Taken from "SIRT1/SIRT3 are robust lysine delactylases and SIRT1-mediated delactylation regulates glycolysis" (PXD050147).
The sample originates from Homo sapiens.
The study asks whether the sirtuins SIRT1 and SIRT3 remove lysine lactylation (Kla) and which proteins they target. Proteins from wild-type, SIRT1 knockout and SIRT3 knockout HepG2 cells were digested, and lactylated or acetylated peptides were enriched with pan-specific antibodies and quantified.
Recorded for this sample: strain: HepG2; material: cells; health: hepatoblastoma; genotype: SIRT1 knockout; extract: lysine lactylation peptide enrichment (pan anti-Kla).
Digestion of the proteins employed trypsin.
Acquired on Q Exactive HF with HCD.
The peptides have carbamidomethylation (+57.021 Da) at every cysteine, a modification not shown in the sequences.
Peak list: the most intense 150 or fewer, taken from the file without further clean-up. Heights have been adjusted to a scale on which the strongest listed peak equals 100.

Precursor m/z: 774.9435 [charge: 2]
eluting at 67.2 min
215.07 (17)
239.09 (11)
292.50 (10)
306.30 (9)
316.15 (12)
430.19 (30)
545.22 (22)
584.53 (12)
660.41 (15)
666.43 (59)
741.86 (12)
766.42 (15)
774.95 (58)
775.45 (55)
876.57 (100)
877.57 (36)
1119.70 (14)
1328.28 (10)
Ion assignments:
| m/z | ion |
|---|---|
| 876.57 | y8+ |
| 666.43 | y6+ |
| 774.95 | prec++ |
| 775.45 | prec++ iso1 |
| 877.57 | y8+ iso1 |
| 430.19 | b3+ |
| 545.22 | b4+ |
| 766.42 | prec-NH3++ |
| 660.41 | y11++ |
| 1119.70 | y10+ |
| 316.15 | DK[+72.0211] internal |
Shortlist:
#1 NDK[+72.0211]DKPLPPLLAR: tentative, 40%